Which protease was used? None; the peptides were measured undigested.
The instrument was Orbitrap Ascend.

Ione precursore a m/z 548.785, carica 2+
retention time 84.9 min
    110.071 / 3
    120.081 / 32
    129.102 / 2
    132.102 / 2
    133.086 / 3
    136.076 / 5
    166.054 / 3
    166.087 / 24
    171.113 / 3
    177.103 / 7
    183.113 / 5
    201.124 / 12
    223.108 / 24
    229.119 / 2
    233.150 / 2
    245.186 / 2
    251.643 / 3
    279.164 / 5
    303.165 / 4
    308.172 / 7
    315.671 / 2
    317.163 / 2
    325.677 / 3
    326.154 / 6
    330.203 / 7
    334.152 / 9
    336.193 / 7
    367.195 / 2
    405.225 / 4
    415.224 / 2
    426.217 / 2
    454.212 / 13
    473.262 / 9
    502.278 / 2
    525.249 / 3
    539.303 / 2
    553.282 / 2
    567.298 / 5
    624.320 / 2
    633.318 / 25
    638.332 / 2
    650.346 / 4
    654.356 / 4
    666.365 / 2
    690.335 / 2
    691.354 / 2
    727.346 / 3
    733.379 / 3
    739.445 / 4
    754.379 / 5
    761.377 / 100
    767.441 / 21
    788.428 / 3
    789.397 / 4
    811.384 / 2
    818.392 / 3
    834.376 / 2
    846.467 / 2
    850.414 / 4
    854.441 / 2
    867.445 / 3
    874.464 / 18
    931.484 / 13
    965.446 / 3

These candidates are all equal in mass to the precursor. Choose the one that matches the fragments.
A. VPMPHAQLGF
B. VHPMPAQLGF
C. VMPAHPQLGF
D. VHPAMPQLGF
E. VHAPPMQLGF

The peptide is VHAPPMQLGF (E).

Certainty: 99%
Peak annotations: 110.07 is imm(H), 120.08 is imm(F), 166.09 is y1, 171.11 is int LG, 223.11 is y2, 251.64 is b5++, 308.17 is b3, 317.16 is b6++, 326.15 is int PPM, 336.19 is y3, 405.23 is b4, 454.21 is int PPMQ, 502.28 is b5, 567.30 is int PPMQL, 624.32 is int PPMQLG, 633.32 is b6, 733.38 is a7, 761.38 is b7, 789.40 is y7, 846.47 is a8, 874.46 is b8, 931.48 is b9